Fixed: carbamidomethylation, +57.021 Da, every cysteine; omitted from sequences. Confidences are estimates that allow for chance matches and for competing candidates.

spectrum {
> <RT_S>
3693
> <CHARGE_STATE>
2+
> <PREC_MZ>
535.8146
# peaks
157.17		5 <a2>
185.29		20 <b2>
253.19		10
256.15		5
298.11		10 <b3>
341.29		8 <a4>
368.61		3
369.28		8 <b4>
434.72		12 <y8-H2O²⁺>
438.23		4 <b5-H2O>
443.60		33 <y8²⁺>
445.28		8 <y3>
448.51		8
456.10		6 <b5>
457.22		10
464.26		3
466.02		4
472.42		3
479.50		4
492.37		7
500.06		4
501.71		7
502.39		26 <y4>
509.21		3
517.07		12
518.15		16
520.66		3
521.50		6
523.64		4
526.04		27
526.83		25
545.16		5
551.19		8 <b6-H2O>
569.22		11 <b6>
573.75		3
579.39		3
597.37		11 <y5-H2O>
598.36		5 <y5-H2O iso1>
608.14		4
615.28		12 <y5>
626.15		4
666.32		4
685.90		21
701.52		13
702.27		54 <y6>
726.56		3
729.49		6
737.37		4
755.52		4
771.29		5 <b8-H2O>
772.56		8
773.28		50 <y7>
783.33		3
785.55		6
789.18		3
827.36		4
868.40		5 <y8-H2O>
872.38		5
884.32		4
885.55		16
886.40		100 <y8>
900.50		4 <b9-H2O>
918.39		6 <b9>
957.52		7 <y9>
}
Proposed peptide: LALASLGYEK[+6.0201] (confidence 99%)
Calculated mass: 1069.6115 Da; Precursor error: +2.9 ppm; Share of listed intensity explained: 60%; Backbone bonds with an ion: 8 of 9; Organism: Mus musculus

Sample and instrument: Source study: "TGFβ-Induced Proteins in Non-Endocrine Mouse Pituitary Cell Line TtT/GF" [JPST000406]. Sample source (organism): Mus musculus. The sample: strain: TtT/GF; material: cultured cells; silac mix: vehicle (light) and SB431542 TGFβ receptor I inhibitor (heavy); fraction: fraction 11. Digestion enzyme: trypsin. Data acquired on LTQ Orbitrap. MS2 resolution: low (0.5 m/z tolerance).